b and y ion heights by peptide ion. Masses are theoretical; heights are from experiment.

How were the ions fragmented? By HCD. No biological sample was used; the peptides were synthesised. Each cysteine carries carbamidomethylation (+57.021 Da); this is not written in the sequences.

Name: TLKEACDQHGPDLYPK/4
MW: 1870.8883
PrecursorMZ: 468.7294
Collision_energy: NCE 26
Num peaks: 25
147.113 13 y1
215.139 13 b2
244.166 52 y2
361.834 2 b9^3
366.700 9 y6^2
395.211 8 y7^2
407.229 13 y3
443.868 3 y11^3
472.277 2 b4
489.230 3 b13^3
527.769 11 y9^2
542.248 5 b9^2
553.259 100 y14^3
570.759 2 b10^2
585.283 32 y10^2
590.954 68 y15^3
635.340 6 y5
665.298 15 y11^2
676.799 21 b12^2
700.817 14 y12^2
732.393 8 y6
733.341 10 b13^2
765.338 34 y13^2
789.414 20 y7
829.386 6 y14^2

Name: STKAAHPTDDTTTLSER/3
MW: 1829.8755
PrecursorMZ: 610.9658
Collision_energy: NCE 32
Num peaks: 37
175.119 13 y1
189.087 22 b2
252.642 1 y4^2
298.661 8 b6^2
303.166 2 y5^2
304.162 4 y2
317.182 2 b3
347.188 1 b7^2
353.690 3 y6^2
388.219 8 b4
391.194 35 y3
397.711 10 b8^2
455.225 16 b9^2
459.256 9 b5
504.278 37 y4
512.738 19 b10^2
563.262 9 b11^2
569.765 2 y10^2
596.315 88 b6
613.786 4 b12^2
618.291 100 y11^2
664.310 4 b13^2
686.821 13 y12^2
706.373 43 y6
720.852 1 b14^2
722.339 7 y13^2
757.858 44 y14^2
807.421 30 y7
821.905 68 y15^2
872.429 4 y16^2
909.442 2 b9
922.448 24 y8
1024.469 4 b10
1037.475 40 y9
1125.517 3 b11
1138.522 24 y10
1235.575 39 y11

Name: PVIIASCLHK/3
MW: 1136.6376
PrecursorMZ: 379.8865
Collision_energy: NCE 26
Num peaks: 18
147.113 10 y1
197.128 48 b2
279.147 7 y4^2
284.172 28 y2
310.213 51 b3
322.663 13 y5^2
358.181 9 y6^2
397.256 15 y3
414.723 18 y7^2
423.297 29 b4
471.266 15 y8^2
494.334 11 b5
520.800 7 y9^2
557.286 24 y4
644.318 57 y5
715.356 100 y6
828.440 47 y7
941.524 3 y8

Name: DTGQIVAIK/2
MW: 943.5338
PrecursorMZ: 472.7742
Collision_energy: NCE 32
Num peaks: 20
147.113 59 y1
215.655 1 y4^2
217.082 63 b2
260.197 35 y2
272.197 1 y5^2
274.103 1 b3
331.234 66 y3
336.226 2 y6^2
364.737 1 y7^2
402.162 14 b4
415.261 3 y8^2
430.302 55 y4
515.246 5 b5
543.386 52 y5
614.314 1 b6
671.445 15 y6
685.352 1 b7
728.466 100 y7
798.436 1 b8
829.514 1 y8

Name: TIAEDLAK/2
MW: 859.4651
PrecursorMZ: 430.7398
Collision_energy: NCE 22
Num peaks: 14
147.113 1 y1
215.139 21 b2
218.150 1 y2
286.176 1 b3
323.674 1 y6^2
331.234 1 y3
380.216 2 y7^2
415.219 1 b4
446.261 2 y4
530.246 1 b5
575.304 4 y5
646.341 100 y6
714.367 1 b7
759.425 3 y7

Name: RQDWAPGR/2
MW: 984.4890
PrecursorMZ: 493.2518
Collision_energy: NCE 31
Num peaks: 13
175.119 26 y1
232.140 1 y2
285.167 6 b2
293.640 1 b4^2
329.193 18 y3
400.194 85 b3
406.196 2 b7^2
586.310 100 y5
657.310 54 b5
701.337 13 y6
754.363 1 b6
811.385 19 b7
829.395 30 y7

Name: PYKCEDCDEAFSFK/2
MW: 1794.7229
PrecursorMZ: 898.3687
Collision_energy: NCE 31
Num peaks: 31
147.113 23 y1
261.123 37 b2
294.181 31 y2
381.213 48 y3
389.218 24 b3
528.282 24 y4
549.249 17 b4
599.213 4 b9^2
599.319 20 y5
634.732 4 b10^2
678.292 12 b5
704.263 4 y11^2
708.266 2 b11^2
728.361 21 y6
751.782 2 b12^2
768.311 100 y12^2
793.319 18 b6
825.316 1 b13^2
843.388 9 y7
849.842 33 y13^2
953.349 2 b7
1003.419 28 y8
1068.376 11 b8
1118.446 27 y9
1197.419 7 b9
1247.489 26 y10
1268.456 10 b10
1407.519 63 y11
1415.524 10 b11
1502.556 5 b12
1535.614 16 y12

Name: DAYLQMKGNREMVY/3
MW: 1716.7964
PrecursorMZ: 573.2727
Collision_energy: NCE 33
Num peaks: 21
182.081 100 y1
187.071 35 b2
281.150 12 y2
350.135 28 b3
412.190 1 y3
463.219 6 b4
498.750 6 y8^2
564.270 9 y9^2
589.293 2 b10^2
628.300 12 y10^2
653.814 6 b11^2
684.842 29 y11^2
719.334 5 b12^2
766.373 27 y12^2
768.869 2 b13^2
801.892 2 y13^2
811.377 2 y6
868.398 19 y7
996.493 11 y8
1127.534 11 y9
1255.592 3 y10

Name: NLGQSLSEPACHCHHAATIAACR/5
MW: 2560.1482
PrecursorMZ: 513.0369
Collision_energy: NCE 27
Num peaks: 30
175.119 3 y1
228.134 14 b2
239.116 2 y4^2
285.156 3 b3
335.150 5 y2
406.187 16 y3
413.214 4 b4
477.224 18 y4
485.748 6 y9^2
500.246 23 b5
522.227 2 y13^3
545.906 2 y14^3
554.277 1 y10^2
578.257 100 y15^3
590.308 5 y5
613.330 2 b6
621.272 4 y16^3
634.293 2 y11^2
650.282 57 y17^3
687.977 4 y18^3
691.356 6 y6
702.822 6 y12^2
716.988 5 y19^3
727.811 2 b13^2
762.393 7 y7
782.838 5 y13^2
818.356 4 y14^2
833.430 5 y8
866.883 17 y15^2
970.489 2 y9

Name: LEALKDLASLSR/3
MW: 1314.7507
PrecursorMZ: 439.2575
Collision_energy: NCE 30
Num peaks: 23
175.119 12 y1
188.121 1 y3^2
231.637 3 y4^2
243.134 44 b2
262.151 23 y2
314.171 14 b3
335.692 2 b6^2
375.235 20 y3
427.255 3 b4
445.259 63 y8^2
462.267 89 y4
501.801 18 y9^2
533.304 60 y5
537.319 45 y10^2
555.350 1 b5
601.841 39 y11^2
646.388 42 y6
670.377 13 b6
761.415 100 y7
783.461 7 b7
854.498 1 b8
889.510 36 y8
1002.594 3 y9

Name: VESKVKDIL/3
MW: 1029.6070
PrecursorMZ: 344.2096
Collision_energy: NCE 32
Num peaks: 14
132.102 100 y1
229.118 27 b2
245.186 8 y2
316.150 4 b3
336.208 6 b6^2
401.755 18 y7^2
444.245 23 b4
488.308 16 y4
543.314 9 b5
587.376 14 y5
671.409 20 b6
715.471 5 y6
786.436 4 b7
802.503 22 y7

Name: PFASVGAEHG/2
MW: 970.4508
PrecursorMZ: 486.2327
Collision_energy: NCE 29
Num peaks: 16
213.098 42 y2
245.128 65 b2
316.166 30 b3
342.141 12 y3
403.198 10 b4
437.706 2 y9^2
448.717 8 b9^2
470.199 36 y5
502.266 2 b5
559.287 1 b6
569.268 18 y6
630.325 1 b7
656.300 43 y7
727.337 100 y8
759.367 5 b8
874.405 48 y9

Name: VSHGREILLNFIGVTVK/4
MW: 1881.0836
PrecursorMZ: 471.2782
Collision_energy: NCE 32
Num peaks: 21
147.113 13 y1
187.108 1 b2
246.181 10 y2
308.705 1 y6^2
324.167 1 b3
333.670 4 b6^2
347.229 15 y3
381.188 1 b4
390.212 15 b7^2
446.297 4 y4
446.754 40 b8^2
503.319 100 y5
546.310 5 b15^3
560.317 73 b10^2
616.403 11 y6
633.851 12 b11^2
763.471 1 y7
779.416 8 b7
892.500 15 b8
1005.584 11 b9
1119.627 15 b10